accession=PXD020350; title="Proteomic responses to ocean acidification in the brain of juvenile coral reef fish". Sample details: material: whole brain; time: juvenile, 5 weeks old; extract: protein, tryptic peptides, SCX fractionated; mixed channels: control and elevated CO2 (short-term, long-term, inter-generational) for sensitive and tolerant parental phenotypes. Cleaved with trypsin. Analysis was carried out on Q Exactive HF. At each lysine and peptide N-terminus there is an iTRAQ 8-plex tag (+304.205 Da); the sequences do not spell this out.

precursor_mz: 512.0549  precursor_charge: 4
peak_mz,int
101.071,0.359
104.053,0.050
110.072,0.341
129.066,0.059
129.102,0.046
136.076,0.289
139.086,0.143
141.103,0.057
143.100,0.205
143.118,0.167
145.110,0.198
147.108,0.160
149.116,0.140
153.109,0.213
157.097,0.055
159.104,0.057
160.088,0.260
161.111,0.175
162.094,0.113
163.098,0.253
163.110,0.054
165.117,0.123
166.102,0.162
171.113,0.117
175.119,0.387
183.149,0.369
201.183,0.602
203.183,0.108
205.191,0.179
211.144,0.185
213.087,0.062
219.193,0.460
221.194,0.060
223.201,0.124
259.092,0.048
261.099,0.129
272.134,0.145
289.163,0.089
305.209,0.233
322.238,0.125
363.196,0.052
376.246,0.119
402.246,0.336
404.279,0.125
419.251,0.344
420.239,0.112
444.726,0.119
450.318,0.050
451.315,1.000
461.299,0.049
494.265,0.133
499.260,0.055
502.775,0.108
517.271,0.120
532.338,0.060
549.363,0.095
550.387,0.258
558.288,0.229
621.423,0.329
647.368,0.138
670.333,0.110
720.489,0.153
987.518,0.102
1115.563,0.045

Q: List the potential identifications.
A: AHPDYVQPLVAVK, 99%

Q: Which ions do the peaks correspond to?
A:
* 101.07 = imm. Q
* 110.07 = imm. H
* 136.08 = imm. Y
* 305.21 = tag ion
* 363.20 = b4²⁺
* 376.25 = b1
* 444.73 = b5²⁺
* 451.32 = y1
* 494.27 = b6²⁺
* 550.39 = y2
* 558.29 = b7²⁺
* 621.42 = y3
* 720.49 = y4
* 987.52 = b6
* 1115.56 = b7

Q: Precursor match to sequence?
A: Expected m/z 512.0555; deviation -1.3 ppm.